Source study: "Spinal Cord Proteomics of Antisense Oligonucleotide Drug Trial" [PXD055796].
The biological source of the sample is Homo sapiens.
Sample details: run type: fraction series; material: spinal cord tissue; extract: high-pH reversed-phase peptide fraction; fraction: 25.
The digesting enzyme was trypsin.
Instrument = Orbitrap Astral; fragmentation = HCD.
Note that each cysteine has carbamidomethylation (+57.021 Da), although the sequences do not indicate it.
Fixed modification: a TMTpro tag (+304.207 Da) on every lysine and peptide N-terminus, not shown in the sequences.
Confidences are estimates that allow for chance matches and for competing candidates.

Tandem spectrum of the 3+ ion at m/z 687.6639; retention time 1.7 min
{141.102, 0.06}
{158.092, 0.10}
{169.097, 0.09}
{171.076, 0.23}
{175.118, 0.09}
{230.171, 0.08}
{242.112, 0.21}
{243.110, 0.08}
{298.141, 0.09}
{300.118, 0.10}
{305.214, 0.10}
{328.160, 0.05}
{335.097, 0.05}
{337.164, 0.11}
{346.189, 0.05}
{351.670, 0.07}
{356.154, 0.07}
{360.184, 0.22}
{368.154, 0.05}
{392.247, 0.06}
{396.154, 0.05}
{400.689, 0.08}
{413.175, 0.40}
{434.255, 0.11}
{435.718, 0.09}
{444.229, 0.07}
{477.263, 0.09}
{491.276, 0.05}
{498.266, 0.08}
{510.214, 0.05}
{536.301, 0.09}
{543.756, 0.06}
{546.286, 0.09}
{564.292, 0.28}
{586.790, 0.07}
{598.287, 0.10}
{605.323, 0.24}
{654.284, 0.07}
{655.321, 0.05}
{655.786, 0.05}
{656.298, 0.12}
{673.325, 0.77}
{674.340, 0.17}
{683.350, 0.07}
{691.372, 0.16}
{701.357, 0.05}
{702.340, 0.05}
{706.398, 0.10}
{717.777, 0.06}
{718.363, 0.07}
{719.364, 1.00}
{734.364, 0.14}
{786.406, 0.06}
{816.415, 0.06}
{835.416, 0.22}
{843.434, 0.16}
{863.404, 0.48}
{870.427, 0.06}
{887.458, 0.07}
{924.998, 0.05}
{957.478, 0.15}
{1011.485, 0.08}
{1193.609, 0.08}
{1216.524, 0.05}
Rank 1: DGSP[+15.9949]GEP[+15.9949]GANGLP[+15.9949]GAAGER
ID confidence: moderate, 75%
Alternatives: anything else - very weak, 25%
Fragment ions: 158.09 = y1-NH3; 175.12 = y1; 242.11 = internal-P[+15.9949]GA; 243.11 = internal-GAN; 300.12 = internal-P[+15.9949]GE; 305.21 = tag ion; 328.16 = y7-H2O^2; 337.16 = y7^2; 356.15 = internal-P[+15.9949]GAN; 392.25 = a1; 413.18 = internal-P[+15.9949]GANG; 477.26 = b2; 536.30 = a3; 546.29 = b3-H2O; 564.29 = b3; 655.32 = y7-H2O; 656.30 = y7-NH3; 673.33 = y7; 734.36 = b5; 786.41 = y8; 843.43 = y9; 863.40 = b6; 957.48 = y10; 1011.49 = y11-NH3